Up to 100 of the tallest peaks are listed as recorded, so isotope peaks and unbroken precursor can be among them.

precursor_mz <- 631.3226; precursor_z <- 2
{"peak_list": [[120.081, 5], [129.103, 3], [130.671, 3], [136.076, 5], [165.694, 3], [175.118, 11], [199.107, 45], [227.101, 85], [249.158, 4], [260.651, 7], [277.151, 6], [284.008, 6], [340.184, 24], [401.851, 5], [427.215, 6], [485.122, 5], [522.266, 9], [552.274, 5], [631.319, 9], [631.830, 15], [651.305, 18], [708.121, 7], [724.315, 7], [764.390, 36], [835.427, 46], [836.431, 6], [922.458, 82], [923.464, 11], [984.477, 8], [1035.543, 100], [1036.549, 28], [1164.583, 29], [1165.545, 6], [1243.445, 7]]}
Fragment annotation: 175.12 is y1+ +R, 522.27 is y4+ +EAF, 651.31 is y5+ +E, 764.39 is y6+ +L, 835.43 is y7+ +A, 922.46 is y8+ +S, 1035.54 is y9+ +L, 1164.58 is y10+ +E, 227.10 is b2+ +PE, 340.18 is b3+ +L, 427.22 is b4+ +S, 199.11 is a2+, 631.32 is p++, 120.08 is imm. F, 836.43 is y7+ 13C, 923.46 is y8+ 13C, 1036.55 is y9+ 13C
Interpretation: PELSALEEAFR, probability 99%
PTMs: none; Molecular formula: C56H88N14O19; Calculated monoisotopic mass: 1260.6350 Da; Precursor error: -3.5 ppm; Matched intensity: 84%; Backbone bonds with an ion: 8 of 10; Protein: Tubulin polymerization-promoting protein (TPPP, O94811); Neutral mass: 1260.631 Da

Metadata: The sample material stems from Homo sapiens. Fragmented by HCD.